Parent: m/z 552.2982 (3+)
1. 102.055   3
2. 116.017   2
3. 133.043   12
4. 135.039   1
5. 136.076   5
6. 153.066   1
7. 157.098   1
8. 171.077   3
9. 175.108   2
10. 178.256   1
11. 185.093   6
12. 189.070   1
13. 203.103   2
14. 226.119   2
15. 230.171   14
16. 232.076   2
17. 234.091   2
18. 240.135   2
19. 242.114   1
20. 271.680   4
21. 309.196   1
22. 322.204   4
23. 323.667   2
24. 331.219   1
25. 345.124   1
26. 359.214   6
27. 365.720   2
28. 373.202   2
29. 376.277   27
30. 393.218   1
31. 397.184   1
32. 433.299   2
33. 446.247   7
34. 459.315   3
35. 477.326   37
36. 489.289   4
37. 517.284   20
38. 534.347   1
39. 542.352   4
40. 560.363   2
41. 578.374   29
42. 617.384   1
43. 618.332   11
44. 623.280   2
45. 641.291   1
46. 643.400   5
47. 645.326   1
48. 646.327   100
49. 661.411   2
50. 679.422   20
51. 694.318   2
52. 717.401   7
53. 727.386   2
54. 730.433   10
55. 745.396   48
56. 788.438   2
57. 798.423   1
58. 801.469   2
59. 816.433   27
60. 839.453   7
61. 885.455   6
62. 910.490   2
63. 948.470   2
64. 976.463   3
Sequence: [TMT6plex]-ESAEVAC[Carbamidomethyl]TTTK[TMT6plex]
How sure: 99%
Elemental formula: C63[13C]8H121N15[15N]2O25S
Error: +4.7 ppm
Explained intensity: 83%
Backbone bonds with an ion: 10 of 10
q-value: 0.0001
Protein match: Phosphate transport regulator (Dhaf_4359, B8FVG2)
Protein positions: 17-27
Taxon: Desulfitobacterium hafniense
Marked peaks: 102.055 -> immonium E, 133.043 -> immonium C(cam), 175.108 -> internal TT-CO, 185.093 -> internal TT-H2O, 203.103 -> internal TT, 230.171 -> whole tag, 232.076 -> internal AC[Carbamidomethyl], 331.219 -> a1, 359.214 -> b1, 376.277 -> y1, 446.247 -> b2, 459.315 -> y2-H2O, 477.326 -> y2, 489.289 -> a3, 517.284 -> b3, 560.363 -> y3-H2O, 578.374 -> y3, 618.332 -> a4, 646.327 -> b4, 661.411 -> y4-H2O, 679.422 -> y4, 717.401 -> a5, 727.386 -> b5-H2O, 745.396 -> b5, 788.438 -> a6, 798.423 -> b6-H2O, 816.433 -> b6, 839.453 -> y5, 910.490 -> y6, 948.470 -> a7, 976.463 -> b7

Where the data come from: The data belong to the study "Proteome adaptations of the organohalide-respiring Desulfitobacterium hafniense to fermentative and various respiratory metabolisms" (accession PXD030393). The sample was sourced from Desulfitobacterium hafniense DCB-2. Sample conditions: strain: DCB-2; material: cells; extract: OFF-Gel peptide fraction; fraction: 01. Protein cleavage by trypsin. The instrument was Orbitrap Fusion Lumos, and the fragmentation method was HCD.